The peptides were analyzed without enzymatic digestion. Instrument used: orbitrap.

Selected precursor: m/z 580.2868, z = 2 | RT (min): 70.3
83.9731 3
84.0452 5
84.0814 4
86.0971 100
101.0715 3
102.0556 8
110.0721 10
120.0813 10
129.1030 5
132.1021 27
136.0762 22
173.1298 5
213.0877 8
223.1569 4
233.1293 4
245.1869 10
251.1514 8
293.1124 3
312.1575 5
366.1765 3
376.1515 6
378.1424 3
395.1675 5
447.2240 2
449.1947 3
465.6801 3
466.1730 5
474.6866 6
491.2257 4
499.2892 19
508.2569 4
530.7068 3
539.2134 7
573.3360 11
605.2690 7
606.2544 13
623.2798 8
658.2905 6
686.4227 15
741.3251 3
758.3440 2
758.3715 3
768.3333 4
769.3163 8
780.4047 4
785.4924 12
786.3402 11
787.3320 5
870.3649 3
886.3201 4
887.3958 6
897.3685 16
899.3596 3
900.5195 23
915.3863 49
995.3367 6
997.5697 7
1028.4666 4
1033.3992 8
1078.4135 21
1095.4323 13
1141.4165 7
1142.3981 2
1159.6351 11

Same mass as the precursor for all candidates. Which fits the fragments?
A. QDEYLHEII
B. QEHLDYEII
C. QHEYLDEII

B, peptide QEHLDYEII.

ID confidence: 0.99
Ion assignments:
  84.0452 imm(E-18)
  86.0971 imm(L/I)
  101.0715 a1
  102.0556 imm(E)
  110.0721 imm(H)
  132.1021 y1
  136.0762 imm(Y)
  223.1569 internal HL-28
  245.1869 y2
  251.1514 internal HL
  293.1124 internal YE
  366.1765 internal HLD
  378.1424 b3-17
  395.1675 b3
  449.1947 b7-18^2
  491.2257 b4-17
  508.2569 b4
  605.2690 b5-18
  606.2544 b5-17
  623.2798 b5
  758.3440 a6
  768.3333 b6-18
  769.3163 b6-17
  786.3402 b6
  887.3958 a7
  897.3685 b7-18
  915.3863 b7
  1028.4666 b8
Probably co-isolated: YPDVLTRPSL, charge 2, m/z 580.82; its peaks: b3 376.1515, y5 573.3360, y6 686.4227, y7 785.4924, y8 900.5195, y9 997.5697